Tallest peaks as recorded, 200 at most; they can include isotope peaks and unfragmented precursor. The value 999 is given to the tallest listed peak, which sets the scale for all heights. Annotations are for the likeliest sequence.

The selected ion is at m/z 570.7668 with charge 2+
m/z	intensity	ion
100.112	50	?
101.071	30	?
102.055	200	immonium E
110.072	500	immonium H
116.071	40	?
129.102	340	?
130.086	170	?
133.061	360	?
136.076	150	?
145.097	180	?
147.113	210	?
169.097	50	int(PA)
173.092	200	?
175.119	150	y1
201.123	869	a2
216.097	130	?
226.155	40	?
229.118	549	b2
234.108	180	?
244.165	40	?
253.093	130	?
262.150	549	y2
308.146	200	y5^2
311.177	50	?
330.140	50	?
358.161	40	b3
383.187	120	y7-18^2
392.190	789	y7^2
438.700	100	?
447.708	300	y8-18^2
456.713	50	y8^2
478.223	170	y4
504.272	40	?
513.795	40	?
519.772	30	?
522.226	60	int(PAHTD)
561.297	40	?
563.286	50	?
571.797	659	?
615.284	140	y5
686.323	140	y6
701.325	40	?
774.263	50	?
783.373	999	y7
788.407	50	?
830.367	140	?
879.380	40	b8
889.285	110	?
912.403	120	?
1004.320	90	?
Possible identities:
1) DLEPAHTDSR (confidence 99%)
Modifications: none | Chemical formula: C46H73N15O19 | Monoisotopic mass: 1139.5207 Da | Precursor error: -1.5 ppm | Bonds covered: 7 of 9 | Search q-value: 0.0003 | From protein: SURP and G-patch domain-containing protein 2 (Sugp2, Q8CH09) | Taxon: Mus musculus

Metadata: organism=Mus musculus. Experimental condition: material: brain. Proteins were digested with trypsin. MS/MS acquired on Q Exactive.